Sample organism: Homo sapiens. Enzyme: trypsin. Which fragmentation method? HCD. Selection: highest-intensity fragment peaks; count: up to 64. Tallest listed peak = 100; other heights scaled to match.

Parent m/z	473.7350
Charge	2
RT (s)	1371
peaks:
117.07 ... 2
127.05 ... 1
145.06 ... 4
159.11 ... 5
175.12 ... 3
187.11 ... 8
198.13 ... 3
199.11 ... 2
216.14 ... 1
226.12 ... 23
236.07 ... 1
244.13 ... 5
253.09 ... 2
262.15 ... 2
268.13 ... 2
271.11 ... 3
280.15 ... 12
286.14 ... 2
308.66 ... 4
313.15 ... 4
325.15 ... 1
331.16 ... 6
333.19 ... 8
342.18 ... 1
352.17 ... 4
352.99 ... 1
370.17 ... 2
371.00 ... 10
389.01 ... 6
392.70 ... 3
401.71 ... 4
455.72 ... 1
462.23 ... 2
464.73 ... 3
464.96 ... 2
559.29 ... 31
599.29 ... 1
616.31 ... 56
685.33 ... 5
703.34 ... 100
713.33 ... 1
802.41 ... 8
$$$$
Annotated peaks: 175.12: y(1) +R, 262.15: y(2) +S, 333.19: y(3) +A, 462.23: y(4) +E, 559.29: y(5) +P, 280.15: y(5)++, 616.31: y(6) +G, 308.66: y(6)++, 703.34: y(7) +S, 352.17: y(7)++, 802.41: y(8) +V, 401.71: y(8)++, 145.06: b(2) +GS, 244.13: b(3) +V, 331.16: b(4) +S, 599.29: y(6)-NH3, 392.70: y(8)-H2O++, 127.05: b(2)-H2O, 226.12: b(3)-H2O, 313.15: b(4)-H2O, 370.17: b(5)-H2O, 117.07: a(2), 216.14: a(3), 464.73: precursor-H2O++, 159.11: internal SV-CO, 187.11: internal SV
Likeliest peptide: GSVSGPEASR
ID confidence: confident
Could also be: none
Elemental formula: C37H63N13O16; Calculated mass: 945.4516 Da; Error: +4.1 ppm; Backbone bonds with an ion: 8 of 9; Organism: Homo sapiens